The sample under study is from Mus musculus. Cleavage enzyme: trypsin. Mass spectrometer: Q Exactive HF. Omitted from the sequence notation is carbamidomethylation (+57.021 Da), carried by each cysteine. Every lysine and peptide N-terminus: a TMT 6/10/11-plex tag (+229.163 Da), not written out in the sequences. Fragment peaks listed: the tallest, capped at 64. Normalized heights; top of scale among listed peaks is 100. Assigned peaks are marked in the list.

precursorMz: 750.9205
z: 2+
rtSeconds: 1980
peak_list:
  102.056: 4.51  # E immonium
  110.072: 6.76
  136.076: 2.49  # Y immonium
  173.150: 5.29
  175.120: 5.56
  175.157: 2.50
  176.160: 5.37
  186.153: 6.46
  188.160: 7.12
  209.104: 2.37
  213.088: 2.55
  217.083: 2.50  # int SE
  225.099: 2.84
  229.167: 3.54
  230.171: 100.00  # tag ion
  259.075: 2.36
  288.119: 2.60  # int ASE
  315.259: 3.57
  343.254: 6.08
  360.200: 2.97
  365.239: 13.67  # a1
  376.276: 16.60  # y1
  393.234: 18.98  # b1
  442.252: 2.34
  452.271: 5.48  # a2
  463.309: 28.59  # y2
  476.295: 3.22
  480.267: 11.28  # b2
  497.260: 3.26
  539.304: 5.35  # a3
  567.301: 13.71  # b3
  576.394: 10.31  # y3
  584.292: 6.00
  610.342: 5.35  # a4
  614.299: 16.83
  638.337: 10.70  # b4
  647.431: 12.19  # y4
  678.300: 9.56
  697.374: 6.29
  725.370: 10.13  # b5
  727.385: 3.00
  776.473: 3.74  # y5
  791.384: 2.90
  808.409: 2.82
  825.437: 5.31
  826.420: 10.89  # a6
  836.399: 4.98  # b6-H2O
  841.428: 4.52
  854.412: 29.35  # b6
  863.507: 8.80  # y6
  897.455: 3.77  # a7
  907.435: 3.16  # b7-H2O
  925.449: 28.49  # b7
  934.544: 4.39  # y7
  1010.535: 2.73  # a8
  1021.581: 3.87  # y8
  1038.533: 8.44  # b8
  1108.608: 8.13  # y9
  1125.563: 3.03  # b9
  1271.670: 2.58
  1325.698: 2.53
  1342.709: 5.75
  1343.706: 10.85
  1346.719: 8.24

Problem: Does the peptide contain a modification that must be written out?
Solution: Nope.

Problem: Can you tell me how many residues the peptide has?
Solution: 10 amino acid residues.

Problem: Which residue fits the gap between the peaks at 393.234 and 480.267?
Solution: The spacing of 87.033 matches serine (S), whose residue mass is 87.032.

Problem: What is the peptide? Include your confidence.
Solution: YSSASEAISK
Probability correct: 0.99
Looks chimeric with: M[Oxidation]EGDLNEM[Oxidation]EIQLSHANR, 3+, precursor 750.03. Ions: 175.120 is y1; 360.200 is y3; 497.260 is y4; 584.292 is y5; 678.300 is b4; 697.374 is y6; 791.384 is b5; 825.437 is y7